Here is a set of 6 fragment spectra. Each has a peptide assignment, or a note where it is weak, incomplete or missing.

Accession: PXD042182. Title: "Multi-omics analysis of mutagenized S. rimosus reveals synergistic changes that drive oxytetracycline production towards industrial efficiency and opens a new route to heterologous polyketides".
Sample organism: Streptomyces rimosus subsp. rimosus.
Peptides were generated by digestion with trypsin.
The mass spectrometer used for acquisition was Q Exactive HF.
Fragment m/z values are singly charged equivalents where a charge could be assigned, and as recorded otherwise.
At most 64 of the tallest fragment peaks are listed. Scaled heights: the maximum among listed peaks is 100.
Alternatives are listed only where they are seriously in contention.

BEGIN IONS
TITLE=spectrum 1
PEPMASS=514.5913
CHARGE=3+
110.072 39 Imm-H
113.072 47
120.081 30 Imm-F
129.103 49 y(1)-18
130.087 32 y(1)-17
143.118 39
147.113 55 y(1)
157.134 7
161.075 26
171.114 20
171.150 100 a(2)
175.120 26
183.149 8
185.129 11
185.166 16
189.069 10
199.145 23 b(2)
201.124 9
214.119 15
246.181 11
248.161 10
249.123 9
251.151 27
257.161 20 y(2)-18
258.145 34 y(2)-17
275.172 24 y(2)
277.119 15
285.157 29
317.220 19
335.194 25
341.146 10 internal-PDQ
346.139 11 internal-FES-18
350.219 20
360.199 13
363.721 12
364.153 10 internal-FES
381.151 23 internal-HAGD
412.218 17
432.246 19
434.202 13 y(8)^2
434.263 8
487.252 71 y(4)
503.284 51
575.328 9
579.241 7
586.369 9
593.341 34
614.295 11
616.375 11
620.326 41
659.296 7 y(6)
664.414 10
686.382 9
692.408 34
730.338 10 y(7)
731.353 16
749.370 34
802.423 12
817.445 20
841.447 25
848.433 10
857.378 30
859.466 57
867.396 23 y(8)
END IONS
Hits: {"VVFESIHAGDPDQK": "99%"}
Mass error: -0.1 ppm | Intensity explained: 39%

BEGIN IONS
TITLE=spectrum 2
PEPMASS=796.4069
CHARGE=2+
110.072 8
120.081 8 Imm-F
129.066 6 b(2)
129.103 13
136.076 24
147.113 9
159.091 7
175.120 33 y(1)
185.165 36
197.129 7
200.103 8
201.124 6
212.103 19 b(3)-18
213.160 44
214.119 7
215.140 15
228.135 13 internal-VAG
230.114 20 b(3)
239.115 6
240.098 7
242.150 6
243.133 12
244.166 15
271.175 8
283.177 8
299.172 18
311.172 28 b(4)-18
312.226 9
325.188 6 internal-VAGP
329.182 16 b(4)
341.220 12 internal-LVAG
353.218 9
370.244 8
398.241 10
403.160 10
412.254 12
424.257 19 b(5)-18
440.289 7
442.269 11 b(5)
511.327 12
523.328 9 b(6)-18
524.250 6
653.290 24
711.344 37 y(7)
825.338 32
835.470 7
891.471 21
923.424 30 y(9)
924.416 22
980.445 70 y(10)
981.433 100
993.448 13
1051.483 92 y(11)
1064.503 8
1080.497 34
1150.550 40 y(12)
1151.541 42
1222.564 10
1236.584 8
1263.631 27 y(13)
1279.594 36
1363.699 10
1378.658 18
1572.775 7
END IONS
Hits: {"GATVLVAGPDFGTGSSR": "99%"}
Mass error: -0.6 ppm | Intensity explained: 40%

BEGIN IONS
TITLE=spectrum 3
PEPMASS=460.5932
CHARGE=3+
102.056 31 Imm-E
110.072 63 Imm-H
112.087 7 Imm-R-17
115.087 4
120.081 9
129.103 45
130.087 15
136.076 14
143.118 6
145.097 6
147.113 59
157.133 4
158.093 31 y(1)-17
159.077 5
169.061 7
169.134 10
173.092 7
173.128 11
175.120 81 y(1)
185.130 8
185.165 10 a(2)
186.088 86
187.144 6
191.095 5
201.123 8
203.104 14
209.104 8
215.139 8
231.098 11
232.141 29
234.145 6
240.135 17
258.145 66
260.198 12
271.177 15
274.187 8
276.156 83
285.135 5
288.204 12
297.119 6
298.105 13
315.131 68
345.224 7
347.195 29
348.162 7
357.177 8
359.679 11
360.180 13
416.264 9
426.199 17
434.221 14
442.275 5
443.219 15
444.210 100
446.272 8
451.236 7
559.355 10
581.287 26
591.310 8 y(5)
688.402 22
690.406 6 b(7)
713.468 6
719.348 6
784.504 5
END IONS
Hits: {"LVPVGSHVTVSER": "60%"}

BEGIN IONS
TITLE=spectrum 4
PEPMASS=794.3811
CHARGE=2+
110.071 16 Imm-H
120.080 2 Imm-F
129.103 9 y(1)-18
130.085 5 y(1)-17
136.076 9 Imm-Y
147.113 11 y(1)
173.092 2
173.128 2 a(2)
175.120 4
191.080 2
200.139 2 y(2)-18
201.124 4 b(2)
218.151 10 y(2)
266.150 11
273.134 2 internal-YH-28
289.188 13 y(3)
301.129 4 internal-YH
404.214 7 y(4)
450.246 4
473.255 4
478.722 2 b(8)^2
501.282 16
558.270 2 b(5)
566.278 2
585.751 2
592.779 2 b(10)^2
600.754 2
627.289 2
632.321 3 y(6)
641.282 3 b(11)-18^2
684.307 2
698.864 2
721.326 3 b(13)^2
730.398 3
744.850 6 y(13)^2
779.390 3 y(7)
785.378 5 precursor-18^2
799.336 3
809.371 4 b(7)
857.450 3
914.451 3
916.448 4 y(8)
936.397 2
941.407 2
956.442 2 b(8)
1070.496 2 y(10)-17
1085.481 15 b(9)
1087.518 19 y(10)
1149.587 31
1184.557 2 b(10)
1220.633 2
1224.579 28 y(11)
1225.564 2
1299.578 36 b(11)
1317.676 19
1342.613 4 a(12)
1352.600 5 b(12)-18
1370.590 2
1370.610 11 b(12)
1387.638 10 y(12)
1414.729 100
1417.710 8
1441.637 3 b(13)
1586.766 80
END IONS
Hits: {"VTYHGNHFEVDAAK": "99%"}
Mass error: -0.1 ppm | Intensity explained: 46%

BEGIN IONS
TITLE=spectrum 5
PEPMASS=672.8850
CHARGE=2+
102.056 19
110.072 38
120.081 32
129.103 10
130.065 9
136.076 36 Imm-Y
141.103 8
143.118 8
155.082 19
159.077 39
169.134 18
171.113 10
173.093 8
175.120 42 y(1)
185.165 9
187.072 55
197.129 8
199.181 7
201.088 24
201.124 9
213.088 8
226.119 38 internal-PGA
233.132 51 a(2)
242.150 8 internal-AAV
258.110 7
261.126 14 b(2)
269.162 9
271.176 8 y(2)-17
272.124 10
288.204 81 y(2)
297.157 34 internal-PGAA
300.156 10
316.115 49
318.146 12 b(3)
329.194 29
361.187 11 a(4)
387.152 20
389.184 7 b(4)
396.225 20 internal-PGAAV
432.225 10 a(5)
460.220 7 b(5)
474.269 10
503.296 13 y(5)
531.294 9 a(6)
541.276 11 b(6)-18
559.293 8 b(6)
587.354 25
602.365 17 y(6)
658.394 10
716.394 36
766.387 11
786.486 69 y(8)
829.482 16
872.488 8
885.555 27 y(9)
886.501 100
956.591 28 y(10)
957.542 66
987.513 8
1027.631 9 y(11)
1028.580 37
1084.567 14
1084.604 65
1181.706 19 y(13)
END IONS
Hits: {"YPGAAVLAVSGALR": "99%"}
Mass error: -0.5 ppm | Intensity explained: 40%

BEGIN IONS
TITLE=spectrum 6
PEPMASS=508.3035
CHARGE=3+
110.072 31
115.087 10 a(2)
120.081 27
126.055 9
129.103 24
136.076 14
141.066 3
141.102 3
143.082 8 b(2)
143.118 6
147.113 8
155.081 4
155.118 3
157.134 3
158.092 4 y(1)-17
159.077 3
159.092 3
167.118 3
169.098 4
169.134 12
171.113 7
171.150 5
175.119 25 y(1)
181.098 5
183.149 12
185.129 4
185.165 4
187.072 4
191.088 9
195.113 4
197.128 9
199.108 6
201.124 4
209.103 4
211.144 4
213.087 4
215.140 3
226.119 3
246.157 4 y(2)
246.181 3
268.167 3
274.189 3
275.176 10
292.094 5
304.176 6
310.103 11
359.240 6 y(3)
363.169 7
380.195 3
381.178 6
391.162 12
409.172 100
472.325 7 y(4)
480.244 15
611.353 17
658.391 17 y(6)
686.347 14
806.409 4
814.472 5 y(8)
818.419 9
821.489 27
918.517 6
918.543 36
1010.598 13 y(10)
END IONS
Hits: {"AAEIKPVGVGELLAR": "99%"}
Mass error: +0.5 ppm | Intensity explained: 15%